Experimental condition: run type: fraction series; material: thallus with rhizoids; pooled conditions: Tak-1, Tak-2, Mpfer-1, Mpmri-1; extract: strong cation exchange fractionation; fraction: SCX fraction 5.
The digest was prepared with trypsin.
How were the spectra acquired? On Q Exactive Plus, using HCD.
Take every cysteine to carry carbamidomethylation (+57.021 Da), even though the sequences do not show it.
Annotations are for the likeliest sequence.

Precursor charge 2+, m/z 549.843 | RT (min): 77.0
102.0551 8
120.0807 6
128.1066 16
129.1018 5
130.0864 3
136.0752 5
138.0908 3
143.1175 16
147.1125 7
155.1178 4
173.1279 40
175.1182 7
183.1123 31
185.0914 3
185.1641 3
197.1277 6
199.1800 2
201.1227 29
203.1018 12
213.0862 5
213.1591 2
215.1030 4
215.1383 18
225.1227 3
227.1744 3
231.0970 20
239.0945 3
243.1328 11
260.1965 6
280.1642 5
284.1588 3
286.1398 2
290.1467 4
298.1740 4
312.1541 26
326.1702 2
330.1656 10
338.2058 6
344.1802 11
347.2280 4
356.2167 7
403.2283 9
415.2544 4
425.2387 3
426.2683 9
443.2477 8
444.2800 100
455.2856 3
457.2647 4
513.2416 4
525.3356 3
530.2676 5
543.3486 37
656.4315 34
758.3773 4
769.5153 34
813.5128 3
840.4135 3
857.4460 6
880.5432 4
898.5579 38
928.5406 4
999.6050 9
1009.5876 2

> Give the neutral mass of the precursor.
1097.671 Da. Working: subtract the proton mass 1.00728 from the m/z, then multiply by 2.

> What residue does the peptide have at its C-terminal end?
The residue is lysine (K).

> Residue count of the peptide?
The peptide has 10 residues.

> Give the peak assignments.
147.1125 = y1 +K | 260.1965 = y2 +L | 347.2280 = y3 +S | 444.2800 = y4 +P | 543.3486 = y5 +V | 656.4315 = y6 +I | 769.5153 = y7 +L | 898.5579 = y8 +E | 999.6050 = y9 +T | 201.1227 = b2 +VT | 330.1656 = b3 +E | 443.2477 = b4 +L | 129.1018 = y1-H2O | 130.0864 = y1-NH3 | 426.2683 = y4-H2O | 525.3356 = y5-H2O | 880.5432 = y8-H2O | 183.1123 = b2-H2O | 312.1541 = b3-H2O | 425.2387 = b4-H2O | 173.1279 = a2 | 415.2544 = a4 | 185.0914 = int. PS | 185.1641 = int. IV-CO | 197.1277 = int. VP | 199.1800 = int. LI-CO | 203.1018 = int. TE-CO | 213.0862 = int. TE-H2O | 213.1591 = int. IV | 215.1383 = int. EL-CO | 225.1227 = int. EL-H2O | 227.1744 = int. LI | 231.0970 = int. TE | 243.1328 = int. EL | 280.1642 = int. PSL-H2O | 284.1588 = int. VPS | 298.1740 = int. PSL | 326.1702 = int. TEL-H2O | 338.2058 = int. ELI-H2O | 344.1802 = int. TEL | 356.2167 = int. ELI | 455.2856 = int. ELIV | 457.2647 = int. TELI | 102.0551 = imm(E)

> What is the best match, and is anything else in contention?
#1 VTELIVPSLK | 0.99

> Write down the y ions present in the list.
y1, y2, y3, y4, y5, y6, y7, y8 and y9.

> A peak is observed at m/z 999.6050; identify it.
mz=999.6050; ion=y9; description=the last 9 residues (TELIVPSLK), charge 1+

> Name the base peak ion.
m/z 444.2800 is due to y4, that is, the last 4 residues (PSLK), charge 1+.

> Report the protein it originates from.
Eukaryotic translation initiation factor 3 subunit M (AXG93_4123s1330, A0A176WJM5), residues 205 to 214 (not unique: other genes encoding it, 1).